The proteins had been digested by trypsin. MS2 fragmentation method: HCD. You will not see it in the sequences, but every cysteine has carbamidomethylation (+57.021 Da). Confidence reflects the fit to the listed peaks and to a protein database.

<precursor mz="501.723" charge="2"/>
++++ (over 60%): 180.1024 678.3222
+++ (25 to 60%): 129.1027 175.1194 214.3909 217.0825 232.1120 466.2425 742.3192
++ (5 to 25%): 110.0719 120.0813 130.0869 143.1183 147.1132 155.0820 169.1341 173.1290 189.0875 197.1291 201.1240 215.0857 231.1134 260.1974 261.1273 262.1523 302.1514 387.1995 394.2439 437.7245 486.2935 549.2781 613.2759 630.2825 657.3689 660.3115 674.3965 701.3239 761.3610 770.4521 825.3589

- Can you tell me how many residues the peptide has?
  Length: 8 residues.

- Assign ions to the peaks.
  {"y1": 175.1194, "y2": 262.1523, "y4": 466.2425, "y5": 613.2759, "y6": 742.3192, "b2": 261.1273, "y5-CH4SO": 549.2781, "y6-CH4SO": 678.3222, "y7-CH4SO": 825.3589, "b2-CH4SO": 197.1291, "immonium F": 120.0813}

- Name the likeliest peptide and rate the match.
  LM[+15.9949]EM[+15.9949]GFSR
Reliability: 99%

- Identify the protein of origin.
  Ubiquitin-associated domain-containing protein 2 (UBAC2, Q8NBM4, Homo sapiens), residues 313 to 320 (not unique: other genes encoding it, 2).

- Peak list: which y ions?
  y1, y2, y4, y5 and y6.

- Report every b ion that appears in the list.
  b2.

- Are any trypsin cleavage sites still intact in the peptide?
  Zero.